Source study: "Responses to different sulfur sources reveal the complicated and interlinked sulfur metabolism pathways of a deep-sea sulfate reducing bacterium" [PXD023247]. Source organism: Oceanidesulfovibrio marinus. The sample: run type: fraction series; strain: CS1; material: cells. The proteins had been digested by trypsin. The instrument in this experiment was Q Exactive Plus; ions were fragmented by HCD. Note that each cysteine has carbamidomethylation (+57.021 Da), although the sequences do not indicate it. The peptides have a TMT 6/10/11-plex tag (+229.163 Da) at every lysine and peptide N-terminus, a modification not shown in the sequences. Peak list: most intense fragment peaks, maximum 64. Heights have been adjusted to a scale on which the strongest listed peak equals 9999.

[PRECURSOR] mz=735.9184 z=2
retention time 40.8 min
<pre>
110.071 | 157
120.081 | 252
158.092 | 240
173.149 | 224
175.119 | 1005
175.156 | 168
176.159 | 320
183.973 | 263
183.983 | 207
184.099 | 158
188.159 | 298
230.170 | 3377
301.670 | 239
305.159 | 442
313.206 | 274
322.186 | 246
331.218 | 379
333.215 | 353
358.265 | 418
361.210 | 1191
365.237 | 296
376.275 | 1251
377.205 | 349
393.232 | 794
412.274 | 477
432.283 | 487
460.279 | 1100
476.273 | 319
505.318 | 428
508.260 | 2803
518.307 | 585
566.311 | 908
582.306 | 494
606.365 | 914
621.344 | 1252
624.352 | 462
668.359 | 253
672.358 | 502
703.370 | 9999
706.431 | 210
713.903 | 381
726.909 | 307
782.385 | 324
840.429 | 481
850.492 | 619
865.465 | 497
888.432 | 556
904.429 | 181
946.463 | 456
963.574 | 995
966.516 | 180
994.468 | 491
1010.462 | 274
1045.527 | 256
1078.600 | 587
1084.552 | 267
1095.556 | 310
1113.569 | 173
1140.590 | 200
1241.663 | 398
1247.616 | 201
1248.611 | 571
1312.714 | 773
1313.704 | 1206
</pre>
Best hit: YDLIMTEK - 99%
Mods: only the fixed ones; Elemental formula: C61[13C]8H113N11[15N]2O19S; Intensity explained: 34%; Cleavages seen: 6 of 7; Source protein: Protein translocase subunit SecD (secD, A0A6P1ZJF9); Residues: 138-145; Precursor neutral mass: 1469.822 Da
Annotated peaks: 376.275 y1, 505.318 y2, 606.365 y3, 850.492 y5, 963.574 y6, 1078.600 y7, 393.232 b1, 508.260 b2, 621.344 b3, 865.465 b5, 966.516 b6, 1095.556 b7, 358.265 y1-H2O, 365.237 a1, 726.909 prec-H2O 2+, 230.170 whole tag